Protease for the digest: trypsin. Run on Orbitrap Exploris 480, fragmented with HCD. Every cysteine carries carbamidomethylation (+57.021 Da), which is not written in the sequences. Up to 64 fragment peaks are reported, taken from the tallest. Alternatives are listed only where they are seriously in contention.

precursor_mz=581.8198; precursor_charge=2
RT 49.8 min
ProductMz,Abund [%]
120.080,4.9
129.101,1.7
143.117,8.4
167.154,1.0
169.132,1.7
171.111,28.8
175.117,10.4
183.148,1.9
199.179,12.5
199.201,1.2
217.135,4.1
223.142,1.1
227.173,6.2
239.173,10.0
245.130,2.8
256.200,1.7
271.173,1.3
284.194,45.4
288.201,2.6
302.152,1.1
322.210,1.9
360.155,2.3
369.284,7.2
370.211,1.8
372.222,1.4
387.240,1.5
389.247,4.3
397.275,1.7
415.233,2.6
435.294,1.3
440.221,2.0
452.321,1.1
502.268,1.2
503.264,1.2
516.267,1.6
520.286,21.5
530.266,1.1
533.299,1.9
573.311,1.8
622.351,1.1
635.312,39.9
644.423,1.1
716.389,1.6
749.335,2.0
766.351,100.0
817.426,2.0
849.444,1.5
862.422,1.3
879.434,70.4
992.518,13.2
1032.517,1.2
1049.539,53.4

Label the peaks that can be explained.
- a2, 143.12
- b2, 171.11
- y1, 175.12
- int. LL-CO, 199.18
- int. LM-CO, 217.14
- int. LL, 227.17
- int. LM, 245.13
- a3, 256.20
- y2-NH3, 271.17
- b3, 284.19
- y2, 288.20
- int. LMD, 360.16
- a4, 369.28
- y3-NH3, 372.22
- y3, 389.25
- b4, 397.28
- int. GLLM, 415.23
- y7++, 440.22
- y4-NH3, 503.26
- y9-H2O++, 516.27
- y4, 520.29
- y5, 635.31
- y6, 766.35
- y7, 879.43
- y8, 992.52
- y9-NH3, 1032.52
- y9, 1049.54

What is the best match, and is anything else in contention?
IGLLMDMTLR - almost certain, 99%